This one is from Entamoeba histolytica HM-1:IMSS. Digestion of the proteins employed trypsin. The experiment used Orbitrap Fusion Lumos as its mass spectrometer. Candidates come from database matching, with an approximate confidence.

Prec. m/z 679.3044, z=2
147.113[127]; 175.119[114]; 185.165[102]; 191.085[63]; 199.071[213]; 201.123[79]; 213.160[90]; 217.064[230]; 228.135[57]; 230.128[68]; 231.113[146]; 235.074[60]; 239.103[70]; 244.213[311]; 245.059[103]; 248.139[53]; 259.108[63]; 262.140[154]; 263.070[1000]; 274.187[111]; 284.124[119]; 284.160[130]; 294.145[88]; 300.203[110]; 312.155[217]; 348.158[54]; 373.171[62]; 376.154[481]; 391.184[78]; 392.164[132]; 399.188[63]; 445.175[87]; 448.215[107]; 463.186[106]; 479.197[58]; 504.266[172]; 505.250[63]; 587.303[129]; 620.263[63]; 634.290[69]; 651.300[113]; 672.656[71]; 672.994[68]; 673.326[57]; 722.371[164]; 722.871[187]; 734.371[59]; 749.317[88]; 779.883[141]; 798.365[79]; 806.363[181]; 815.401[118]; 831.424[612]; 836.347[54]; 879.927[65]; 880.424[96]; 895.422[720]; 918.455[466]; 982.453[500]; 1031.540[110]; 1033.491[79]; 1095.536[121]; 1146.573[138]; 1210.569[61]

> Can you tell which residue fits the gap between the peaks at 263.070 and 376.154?
Difference 113.084, in line with leucine or isoleucine (L/I) (residue mass 113.084).

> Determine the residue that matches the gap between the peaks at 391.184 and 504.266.
Spacing 113.082 -> leucine or isoleucine (L/I), residue mass 113.084.

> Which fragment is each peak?
147.113  y1
262.140  y2
391.184  y3
504.266  y4
651.300  y5
798.365  y6
895.422  y7
448.215  y7²⁺
982.453  y8
1095.536  y9
1210.569  y10
263.070  b2
376.154  b3
463.186  b4
373.171  y3-H2O
587.303  y5-CH4SO
734.371  y6-CH4SO
831.424  y7-CH4SO
918.455  y8-CH4SO
1031.540  y9-CH4SO
1146.573  y10-CH4SO
199.071  b2-CH4SO
245.059  b2-H2O
312.155  b3-CH4SO
399.188  b4-CH4SO
445.175  b4-H2O
235.074  a2
348.158  a3
201.123  LS internal
392.164  PFM[Oxidation] internal
479.197  SPFM[Oxidation] internal
505.250  PFM[Oxidation]L internal
634.290  PFM[Oxidation]LE internal
749.317  PFM[Oxidation]LED internal

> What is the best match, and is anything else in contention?
M[Oxidation]DLSPFM[Oxidation]LEDK (0.99)

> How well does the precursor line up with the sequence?
Using the theoretical m/z of 679.3043, one obtains an error of +0.1 ppm.